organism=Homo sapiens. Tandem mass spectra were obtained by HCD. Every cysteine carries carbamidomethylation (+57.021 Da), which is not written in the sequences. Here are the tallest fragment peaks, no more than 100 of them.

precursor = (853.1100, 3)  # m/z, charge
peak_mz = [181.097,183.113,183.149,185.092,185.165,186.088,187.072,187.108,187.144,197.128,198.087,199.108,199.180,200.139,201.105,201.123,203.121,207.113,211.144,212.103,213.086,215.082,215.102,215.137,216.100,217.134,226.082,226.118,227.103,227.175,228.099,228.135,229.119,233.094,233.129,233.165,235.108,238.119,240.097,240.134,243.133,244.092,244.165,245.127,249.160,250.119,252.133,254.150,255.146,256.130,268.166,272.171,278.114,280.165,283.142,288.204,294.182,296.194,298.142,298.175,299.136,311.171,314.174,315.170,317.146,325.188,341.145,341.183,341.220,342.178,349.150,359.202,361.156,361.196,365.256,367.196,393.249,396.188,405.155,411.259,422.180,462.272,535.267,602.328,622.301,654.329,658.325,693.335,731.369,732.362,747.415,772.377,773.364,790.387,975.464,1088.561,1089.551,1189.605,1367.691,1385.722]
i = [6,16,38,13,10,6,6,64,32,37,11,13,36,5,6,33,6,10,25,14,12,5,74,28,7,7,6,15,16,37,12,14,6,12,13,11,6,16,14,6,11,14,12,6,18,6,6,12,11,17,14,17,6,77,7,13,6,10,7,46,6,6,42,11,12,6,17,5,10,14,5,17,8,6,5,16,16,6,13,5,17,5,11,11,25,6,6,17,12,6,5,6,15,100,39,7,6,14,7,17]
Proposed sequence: DVVMTQSPLSLPVTLGQPASISCR via the M+1 peak (90%)
Chemical formula: C109H186N30O36S2; Calculated monoisotopic mass: 2555.3087 Da; Matched intensity: 42%; Cleavages seen: 11 of 23; Measured neutral mass: 2556.308 Da (M+1 peak); Order not shown by the fragments: D1-V2, M4-L11, P12-V13, G16-Q17, S22-R24
Assigned peaks: y3 422.180; y4 535.267; y5 622.301; y6 693.335; y7 790.387; y9 975.464; y10 1088.561; y11 1189.605; y13 1385.722; b2 215.102; b3 314.174; y3-NH3 405.155; y7-H2O 772.377; y7-NH3 773.364; y13-H2O 1367.691; a2 187.108; internal PAS-H2O 238.119; internal PAS 256.130; internal SPL-H2O 280.165; internal GQP 283.142; internal SPL 298.175; internal TQS-H2O 299.136; internal TQS 317.146; internal MTQ 361.156; internal PLSL 411.259